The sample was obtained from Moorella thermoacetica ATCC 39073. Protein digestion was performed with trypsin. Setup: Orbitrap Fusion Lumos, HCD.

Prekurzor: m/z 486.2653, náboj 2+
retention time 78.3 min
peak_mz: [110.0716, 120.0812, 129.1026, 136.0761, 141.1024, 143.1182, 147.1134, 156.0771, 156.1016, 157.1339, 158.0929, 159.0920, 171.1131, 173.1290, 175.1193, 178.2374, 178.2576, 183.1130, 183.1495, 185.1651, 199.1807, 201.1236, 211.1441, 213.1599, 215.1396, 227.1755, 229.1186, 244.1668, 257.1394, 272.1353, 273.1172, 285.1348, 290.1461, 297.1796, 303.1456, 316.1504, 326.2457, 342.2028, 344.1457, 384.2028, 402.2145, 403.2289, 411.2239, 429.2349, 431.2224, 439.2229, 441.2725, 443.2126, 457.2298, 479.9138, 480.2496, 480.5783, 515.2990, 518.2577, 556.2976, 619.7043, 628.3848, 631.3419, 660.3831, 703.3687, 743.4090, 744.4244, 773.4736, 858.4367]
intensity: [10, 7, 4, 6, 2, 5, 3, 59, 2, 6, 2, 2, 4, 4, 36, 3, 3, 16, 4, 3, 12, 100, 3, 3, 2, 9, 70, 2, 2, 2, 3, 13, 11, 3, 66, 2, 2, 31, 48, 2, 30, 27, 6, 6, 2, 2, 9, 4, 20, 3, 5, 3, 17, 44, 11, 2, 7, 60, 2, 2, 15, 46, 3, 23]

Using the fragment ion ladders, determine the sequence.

At charge 2+, a precursor m/z of 486.2653 gives a neutral mass of 970.516 Da.

y series (read from the C-terminus; start 19.018, water plus a proton):
y1 156.0771: +137.0593 = H
y2 303.1456: +147.0685 = F
y3 402.2145: +99.0689 = V
y4 515.2990: +113.0845 = L/I
y5 628.3848: +113.0858 = L/I
y6 743.4090: +115.0242 = D
y7 858.4367: +115.0277 = D
Last y ion to whole peptide (MH+): 113.09 = L/I

b-ion series, N-terminus onward, starting at 1.007 (a proton):
b2 229.1186: +228.1113 = perhaps D + L/I, or E + V, or M + P (order unknown)
b3 344.1457: +115.0271 = D
b4 457.2298: +113.0841 = L/I

The matched peptide is IDDLIVFH, calculated mass 970.512 Da. The ladders do not distinguish L from I.

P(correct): 0.99
Peaks accounted for: [(110.0716, "Imm-H"), (120.0812, "Imm-F"), (156.0771, "y1"), (185.1651, "int IV-CO"), (199.1807, "int LI-CO"), (201.1236, "a2"), (213.1599, "int IV"), (227.1755, "int LI"), (229.1186, "b2"), (285.1348, "y2-H2O"), (303.1456, "y2"), (316.1504, "a3"), (326.2457, "int LIV"), (342.2028, "int DLI"), (344.1457, "b3"), (384.2028, "y3-H2O"), (402.2145, "y3"), (429.2349, "a4"), (439.2229, "b4-H2O"), (441.2725, "int DLIV"), (457.2298, "b4"), (515.2990, "y4"), (628.3848, "y5"), (743.4090, "y6"), (858.4367, "y7")]